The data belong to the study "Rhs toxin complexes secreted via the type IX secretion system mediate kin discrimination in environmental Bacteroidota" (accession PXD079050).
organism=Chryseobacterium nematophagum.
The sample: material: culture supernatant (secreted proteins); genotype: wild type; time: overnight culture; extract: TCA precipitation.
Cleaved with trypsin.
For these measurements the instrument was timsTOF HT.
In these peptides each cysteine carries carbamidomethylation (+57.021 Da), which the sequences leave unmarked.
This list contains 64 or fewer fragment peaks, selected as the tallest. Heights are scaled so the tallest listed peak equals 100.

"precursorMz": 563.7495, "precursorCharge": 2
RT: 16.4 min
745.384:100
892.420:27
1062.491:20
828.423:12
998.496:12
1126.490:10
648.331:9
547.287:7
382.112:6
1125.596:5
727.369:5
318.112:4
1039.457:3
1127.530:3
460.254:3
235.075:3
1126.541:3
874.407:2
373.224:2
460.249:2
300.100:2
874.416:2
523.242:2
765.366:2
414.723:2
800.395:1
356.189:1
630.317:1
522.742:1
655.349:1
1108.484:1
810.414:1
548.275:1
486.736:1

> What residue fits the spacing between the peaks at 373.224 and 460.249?
Gap of 87.025 observed, consistent with residue mass 87.032 for serine (S).

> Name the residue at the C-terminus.
Arginine, symbol R.

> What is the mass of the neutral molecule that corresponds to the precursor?
Computed: 1125.484 Da. Method: (m/z − 1.00728) × 2.

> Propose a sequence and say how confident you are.
SM[Oxidation]M[Oxidation]PTSSPTR
Match probability: 99%

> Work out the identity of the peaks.
ion	m/z
y3	373.224
y4	460.249
y5	547.287
y6	648.331
y7	745.384
y8	892.420
y9	1039.457
b2	235.075
b3	382.112
y3-NH3	356.189
y6-H2O	630.317
y7-H2O	727.369
y8-CH4SO	828.423
y8-H2O	874.407
b3-CH4SO	318.112
precursor	1126.490

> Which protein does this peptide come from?
T9SS C-terminal target domain-containing protein (D1632_17445, A0A3M7L9E5), residues 493 to 502 (not unique: other genes encoding it, 1).

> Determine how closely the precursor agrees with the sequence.
The calculated value is m/z 563.7470, and the resulting error is +4.4 ppm.

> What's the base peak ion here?
The identity of the m/z 745.384 peak is y7: the last 7 residues (PTSSPTR), charge 1+.

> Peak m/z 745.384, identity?
Ion: y7. m/z: 745.384. Corresponds to the last 7 residues (PTSSPTR), charge 1+.